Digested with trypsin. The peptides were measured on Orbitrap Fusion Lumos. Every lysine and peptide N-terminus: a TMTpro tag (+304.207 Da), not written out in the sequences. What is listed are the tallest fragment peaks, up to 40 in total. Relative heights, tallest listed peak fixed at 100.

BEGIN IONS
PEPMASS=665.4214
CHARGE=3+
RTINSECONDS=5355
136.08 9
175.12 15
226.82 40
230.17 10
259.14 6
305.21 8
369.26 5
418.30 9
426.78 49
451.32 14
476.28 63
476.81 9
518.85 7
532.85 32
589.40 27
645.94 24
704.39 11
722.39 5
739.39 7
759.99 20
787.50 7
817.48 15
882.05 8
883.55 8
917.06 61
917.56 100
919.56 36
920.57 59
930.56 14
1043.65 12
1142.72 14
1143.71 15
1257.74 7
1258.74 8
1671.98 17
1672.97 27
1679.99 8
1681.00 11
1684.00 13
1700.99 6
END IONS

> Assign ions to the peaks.
175.12 y1 +R
476.28 y4 +SIT
704.39 y6 +LD
817.48 y7 +L
930.56 y8 +I
1043.65 y9 +I
1142.72 y10 +V
1257.74 y11 +D
369.26 b1^2+ +K
426.78 b2^2+ +D
532.85 b4^2+ +VI
589.40 b5^2+ +I
645.94 b6^2+ +L
759.99 b8^2+ +LD
259.14 y2-17
305.21 intact tag
1258.74 y11 isotope

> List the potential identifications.
KDVIILLDSITR (high, 99%)